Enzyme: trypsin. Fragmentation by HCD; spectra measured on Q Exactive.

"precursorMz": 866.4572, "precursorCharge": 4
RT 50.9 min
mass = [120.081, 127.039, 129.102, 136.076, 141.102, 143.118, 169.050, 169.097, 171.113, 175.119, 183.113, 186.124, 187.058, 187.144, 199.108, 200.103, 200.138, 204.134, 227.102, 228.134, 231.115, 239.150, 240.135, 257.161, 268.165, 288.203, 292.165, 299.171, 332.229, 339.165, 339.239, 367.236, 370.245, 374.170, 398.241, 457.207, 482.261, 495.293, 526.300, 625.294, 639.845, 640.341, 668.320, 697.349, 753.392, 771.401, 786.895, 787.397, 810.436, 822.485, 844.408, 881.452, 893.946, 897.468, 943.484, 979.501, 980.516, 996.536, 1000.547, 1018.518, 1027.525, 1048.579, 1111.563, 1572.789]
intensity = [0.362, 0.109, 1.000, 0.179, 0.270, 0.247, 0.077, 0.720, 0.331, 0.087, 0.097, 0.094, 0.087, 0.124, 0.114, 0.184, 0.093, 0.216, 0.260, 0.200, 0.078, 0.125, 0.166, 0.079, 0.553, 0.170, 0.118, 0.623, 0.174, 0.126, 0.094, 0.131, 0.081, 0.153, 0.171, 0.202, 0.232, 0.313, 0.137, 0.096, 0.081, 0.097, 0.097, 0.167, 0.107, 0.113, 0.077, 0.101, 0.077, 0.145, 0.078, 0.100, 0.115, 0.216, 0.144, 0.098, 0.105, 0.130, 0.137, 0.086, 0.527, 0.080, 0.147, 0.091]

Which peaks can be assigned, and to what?
204.13 y(2)+
332.23 y(3)+
495.29 y(4)+
697.35 y(6)+
810.44 y(7)+
897.47 y(8)+
996.54 y(9)+
1111.56 y(10)+
1572.79 y(14)+
786.90 y(14)++
844.41 y(15)++
893.95 y(16)++
943.48 y(17)++
1027.53 y(19)++
171.11 b(2)+
299.17 b(3)+
398.24 b(4)+
526.30 b(5)+
822.49 b(8)+
1048.58 b(10)+
129.10 y(1)-H2O+
186.12 y(2)-H2O+
979.50 y(9)-NH3+
1018.52 y(19)-H2O++
639.85 b(12)-H2O++
640.34 b(12)-NH3++
143.12 a(2)+
370.25 a(4)+
141.10 internal PA-CO
169.10 internal PA
199.11 internal PE-CO
200.10 internal AQ
200.14 internal QV-CO
227.10 internal PE
228.13 internal QV
257.16 internal QK
268.17 internal PAV
292.17 internal YK
367.24 internal PAVV
374.17 internal PEF
482.26 internal PAVVD
120.08 immonium F
136.08 immonium Y
787.40 y(14)++ isotope

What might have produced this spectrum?
VAQVQKPAPEFTLPAVVDGEFKDVSLSDYKGK
Estimated confidence: 0.99

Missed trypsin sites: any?
After K22 and K30; 2 in total.